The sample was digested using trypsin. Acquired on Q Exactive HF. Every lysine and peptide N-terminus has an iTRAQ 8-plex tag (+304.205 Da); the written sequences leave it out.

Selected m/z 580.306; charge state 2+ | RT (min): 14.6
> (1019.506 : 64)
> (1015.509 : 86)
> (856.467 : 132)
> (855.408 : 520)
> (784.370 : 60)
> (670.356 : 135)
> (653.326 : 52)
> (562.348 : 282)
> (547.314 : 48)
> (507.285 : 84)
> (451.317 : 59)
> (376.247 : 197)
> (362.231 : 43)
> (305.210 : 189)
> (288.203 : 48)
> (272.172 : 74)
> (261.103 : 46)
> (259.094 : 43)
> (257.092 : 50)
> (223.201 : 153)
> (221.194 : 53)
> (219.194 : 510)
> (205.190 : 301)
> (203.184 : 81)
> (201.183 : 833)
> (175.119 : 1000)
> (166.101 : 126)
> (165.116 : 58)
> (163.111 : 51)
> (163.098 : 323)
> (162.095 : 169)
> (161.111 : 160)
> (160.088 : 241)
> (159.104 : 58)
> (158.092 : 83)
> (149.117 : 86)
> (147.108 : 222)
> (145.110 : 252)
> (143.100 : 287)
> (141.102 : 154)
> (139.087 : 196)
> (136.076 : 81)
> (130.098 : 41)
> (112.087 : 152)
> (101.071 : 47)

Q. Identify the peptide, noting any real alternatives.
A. AMYVSER - 95%

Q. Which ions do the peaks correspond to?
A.
112.087	imm R-NH3
136.076	imm Y
158.092	y1-NH3
175.119	y1
376.247	b1
507.285	b2
653.326	y5
670.356	b3
784.370	y6
856.467	b5

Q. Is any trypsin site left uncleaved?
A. No missed cleavages.

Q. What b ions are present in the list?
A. b1, b2, b3 and b5.

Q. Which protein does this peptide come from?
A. 10-formyltetrahydrofolate dehydrogenase (A0A3Q1FAN1), residues 761 to 767; number of other genes with the same peptide: 7.